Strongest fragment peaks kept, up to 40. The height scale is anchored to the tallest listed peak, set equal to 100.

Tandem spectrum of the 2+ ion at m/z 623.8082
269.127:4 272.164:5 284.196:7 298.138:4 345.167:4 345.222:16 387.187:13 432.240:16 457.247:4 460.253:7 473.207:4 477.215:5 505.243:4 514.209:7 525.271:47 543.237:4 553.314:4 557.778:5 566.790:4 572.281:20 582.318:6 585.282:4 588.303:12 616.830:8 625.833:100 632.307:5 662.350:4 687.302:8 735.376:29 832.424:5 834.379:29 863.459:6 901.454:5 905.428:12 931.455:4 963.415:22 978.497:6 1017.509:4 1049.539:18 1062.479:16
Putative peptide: ALVEFDGQDPR
Match confidence: 99%
Calculated monoisotopic mass: 1245.5990 Da
Matched intensity: 21%
Cleavages seen: 5 of 10
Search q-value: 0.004
From protein: Glucokinase (glk, B8GXA8)
Location: 23-33
Taxon: Caulobacter vibrioides
Neutral mass: 1245.602 Da
Assignments: b_3+ 284.196, y_8-H2O++ 473.207, y_5+ 572.281, y_6+ 687.302, y_7+ 834.379, y_8+ 963.415, y_9+ 1062.479

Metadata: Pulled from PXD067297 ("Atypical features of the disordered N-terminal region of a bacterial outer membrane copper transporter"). The sample comes from Caulobacter vibrioides NA1000. Conditions of this sample: strain: NA1000; medium: PYE. Enzymatic digestion was performed using trypsin. Which instrument? timsTOF Pro.